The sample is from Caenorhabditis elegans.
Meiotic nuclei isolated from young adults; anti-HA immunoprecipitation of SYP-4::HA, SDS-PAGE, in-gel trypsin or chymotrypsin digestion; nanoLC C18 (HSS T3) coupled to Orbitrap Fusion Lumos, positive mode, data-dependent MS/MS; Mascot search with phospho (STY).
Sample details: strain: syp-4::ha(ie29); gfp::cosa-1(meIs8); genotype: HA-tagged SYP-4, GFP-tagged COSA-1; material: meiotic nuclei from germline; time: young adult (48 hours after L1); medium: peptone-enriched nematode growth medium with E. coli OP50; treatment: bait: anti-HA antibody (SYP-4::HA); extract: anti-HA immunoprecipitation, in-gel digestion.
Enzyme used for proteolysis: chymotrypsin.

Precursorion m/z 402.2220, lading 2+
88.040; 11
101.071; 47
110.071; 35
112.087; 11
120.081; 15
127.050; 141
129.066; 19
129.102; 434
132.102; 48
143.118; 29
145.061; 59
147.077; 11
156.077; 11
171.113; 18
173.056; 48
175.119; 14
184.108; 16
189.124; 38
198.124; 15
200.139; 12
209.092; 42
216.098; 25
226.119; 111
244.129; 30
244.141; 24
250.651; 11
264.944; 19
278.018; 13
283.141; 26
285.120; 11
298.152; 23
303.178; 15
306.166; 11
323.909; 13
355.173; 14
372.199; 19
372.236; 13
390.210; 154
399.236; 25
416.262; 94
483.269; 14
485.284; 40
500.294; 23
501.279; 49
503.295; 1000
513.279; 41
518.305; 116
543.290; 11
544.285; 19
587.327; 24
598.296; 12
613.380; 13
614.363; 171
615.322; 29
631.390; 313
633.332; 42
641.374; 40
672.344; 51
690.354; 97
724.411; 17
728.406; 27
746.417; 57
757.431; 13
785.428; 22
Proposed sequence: GDKSRAGL
P(correct): 0.98
Elemental formula: C32H58N12O12; Monoisotopic mass: 802.4297 Da; Precursor mass error: -0.3 ppm; Matched intensity: 58%; Backbone bonds with an ion: 7 of 7; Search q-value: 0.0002; Source protein: F-ATPase gamma subunit (CELE_Y69A2AR.18, Q95XJ0); Location: 136-143; Specificity: one end was not made by the enzyme
Identified fragments: y1 at 132.102, y2 at 189.124, y4 at 416.262, y5 at 503.295, y6 at 631.390, y7 at 746.417, b2 at 173.056, b5 at 544.285, b6 at 615.322, b7 at 672.344, y2-H2O at 171.113, y4-NH3 at 399.236, y5-H2O at 485.284, y6-H2O at 613.380, y6-NH3 at 614.363, y7-H2O at 728.406, b3-H2O at 283.141, b6-NH3 at 598.296, a2 at 145.061, a6 at 587.327, internal AG-CO at 101.071, internal AG at 129.066, internal DK at 244.129, internal SR at 244.141, internal SRAG at 372.199, internal KSR at 372.236, immonium D at 88.040, immonium R-NH3 at 112.087